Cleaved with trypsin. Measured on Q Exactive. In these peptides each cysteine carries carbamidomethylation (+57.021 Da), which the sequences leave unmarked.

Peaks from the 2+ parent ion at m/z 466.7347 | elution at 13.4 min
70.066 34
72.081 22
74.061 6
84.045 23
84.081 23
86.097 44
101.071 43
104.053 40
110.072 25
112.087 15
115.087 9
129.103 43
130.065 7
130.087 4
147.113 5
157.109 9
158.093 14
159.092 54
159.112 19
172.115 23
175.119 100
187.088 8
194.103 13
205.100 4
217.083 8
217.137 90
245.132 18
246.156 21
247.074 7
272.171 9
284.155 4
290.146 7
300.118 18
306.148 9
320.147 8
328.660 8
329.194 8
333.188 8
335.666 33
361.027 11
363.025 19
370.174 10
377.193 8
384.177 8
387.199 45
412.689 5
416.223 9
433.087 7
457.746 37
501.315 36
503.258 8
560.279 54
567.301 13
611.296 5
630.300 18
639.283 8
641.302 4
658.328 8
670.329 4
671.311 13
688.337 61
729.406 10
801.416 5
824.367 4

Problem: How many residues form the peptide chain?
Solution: 9 residues.

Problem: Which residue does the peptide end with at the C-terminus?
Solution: R, that is, arginine.

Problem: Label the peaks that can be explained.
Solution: 175.119 = y1 +R, 272.171 = y2 +P, 329.194 = y3 +G, 416.223 = y4 +S, 503.258 = y5 +S, 560.279 = y6 +G, 688.337 = y7 +Q, 801.416 = y8 +L, 245.132 = b2 +ML, 157.109 = y1-18, 158.093 = y1-17, 670.329 = y7-18, 671.311 = y7-17, 335.666 = y7-18^2, 217.137 = a2, 70.066 = P immonium, 84.045 = Q-17 immonium, 86.097 = L/I immonium, 101.071 = Q immonium, 104.053 = M immonium, 112.087 = R-17 immonium

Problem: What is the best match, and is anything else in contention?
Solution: {"MLQGSSGPR": 0.99}